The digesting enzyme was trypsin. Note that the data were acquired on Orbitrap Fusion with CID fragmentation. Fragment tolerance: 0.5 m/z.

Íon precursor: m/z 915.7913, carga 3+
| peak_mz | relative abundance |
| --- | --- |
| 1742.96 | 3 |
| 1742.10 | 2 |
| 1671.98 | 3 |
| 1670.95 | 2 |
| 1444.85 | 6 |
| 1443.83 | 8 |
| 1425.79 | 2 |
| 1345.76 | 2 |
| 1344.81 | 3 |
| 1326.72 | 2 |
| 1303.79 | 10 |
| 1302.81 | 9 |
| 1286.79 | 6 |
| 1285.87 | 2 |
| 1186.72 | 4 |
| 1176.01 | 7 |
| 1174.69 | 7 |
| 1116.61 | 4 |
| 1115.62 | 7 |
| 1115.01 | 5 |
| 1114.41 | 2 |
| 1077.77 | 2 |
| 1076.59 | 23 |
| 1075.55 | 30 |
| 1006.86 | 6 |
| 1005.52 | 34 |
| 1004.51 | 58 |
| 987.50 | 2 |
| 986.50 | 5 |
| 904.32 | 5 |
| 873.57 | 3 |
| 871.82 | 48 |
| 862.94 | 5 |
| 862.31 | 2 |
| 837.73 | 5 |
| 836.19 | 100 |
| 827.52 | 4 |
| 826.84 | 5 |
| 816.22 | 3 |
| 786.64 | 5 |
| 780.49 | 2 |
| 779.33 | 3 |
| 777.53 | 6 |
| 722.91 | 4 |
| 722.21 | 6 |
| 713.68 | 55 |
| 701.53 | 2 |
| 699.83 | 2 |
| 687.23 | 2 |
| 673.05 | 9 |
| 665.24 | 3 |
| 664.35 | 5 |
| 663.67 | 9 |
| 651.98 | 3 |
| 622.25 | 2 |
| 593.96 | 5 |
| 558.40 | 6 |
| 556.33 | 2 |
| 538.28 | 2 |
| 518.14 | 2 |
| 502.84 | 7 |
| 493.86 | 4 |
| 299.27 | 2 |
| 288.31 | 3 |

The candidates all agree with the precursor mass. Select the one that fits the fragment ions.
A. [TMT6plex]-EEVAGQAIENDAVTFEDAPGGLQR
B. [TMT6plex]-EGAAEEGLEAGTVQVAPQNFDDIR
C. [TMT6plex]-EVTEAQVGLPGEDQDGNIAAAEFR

[TMT6plex]-EGAAEEGLEAGTVQVAPQNFDDIR, choice B.

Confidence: 99%
Identified fragments: y2 = 288.31, y8++ = 502.84, b4 = 558.40, y11++ = 651.98, b12-H2O++ = 663.67, b12++ = 673.05, b13-H2O++ = 713.68, b14-H2O++ = 777.53, y6 = 779.33, y6 isotope = 780.49, b14++ = 786.64, y15++ = 816.22, b15++ = 836.19, b16++ = 871.82, b7 = 873.57, y8 = 1004.51, y8 isotope = 1005.52, y9 = 1075.55, y9 isotope = 1076.59, b9 = 1115.62, b9 isotope = 1116.61, y10 = 1174.69, b10 = 1186.72, y11 = 1302.81, y11 isotope = 1303.79, b12 = 1344.81, b12 isotope = 1345.76, b13 = 1443.83, b13 isotope = 1444.85, b15 = 1670.95, b15 isotope = 1671.98, b16 = 1742.10, y16-NH3 = 1742.96